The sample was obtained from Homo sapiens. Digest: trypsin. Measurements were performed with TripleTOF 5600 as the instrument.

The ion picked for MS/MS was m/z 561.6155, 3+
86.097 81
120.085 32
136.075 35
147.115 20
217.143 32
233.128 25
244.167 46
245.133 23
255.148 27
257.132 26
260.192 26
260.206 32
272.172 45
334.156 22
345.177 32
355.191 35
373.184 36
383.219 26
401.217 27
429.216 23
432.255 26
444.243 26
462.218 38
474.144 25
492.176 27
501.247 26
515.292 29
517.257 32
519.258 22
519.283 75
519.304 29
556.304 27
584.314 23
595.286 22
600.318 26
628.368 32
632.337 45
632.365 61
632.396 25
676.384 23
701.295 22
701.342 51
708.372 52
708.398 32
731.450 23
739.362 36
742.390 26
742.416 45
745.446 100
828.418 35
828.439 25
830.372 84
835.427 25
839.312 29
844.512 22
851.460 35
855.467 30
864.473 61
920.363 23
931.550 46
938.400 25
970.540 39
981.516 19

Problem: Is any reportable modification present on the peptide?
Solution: Yes, the peptide is modified: carbamidomethylation on C4.

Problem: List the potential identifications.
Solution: EMAC(cam)PYSVLISGDIK
Confidence: highly likely

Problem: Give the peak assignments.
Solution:
147.115 → y1
260.192 → y2
432.255 → y4
519.283 → y5
632.365 → y6
745.446 → y7
844.512 → y8
931.550 → y9
839.312 → b7
474.144 → b4-H2O
920.363 → b8-H2O
86.097 → Imm-L/I
136.075 → Imm-Y

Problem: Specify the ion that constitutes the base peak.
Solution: m/z 745.446: y7, the last 7 residues (LISGDIK), charge 1+.

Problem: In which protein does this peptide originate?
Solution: Protein FAM98B (FAM98B, Q52LJ0), residues 90 to 104.

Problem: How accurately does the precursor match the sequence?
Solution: Since the calculated m/z is 561.6091, the error works out to +11.4 ppm.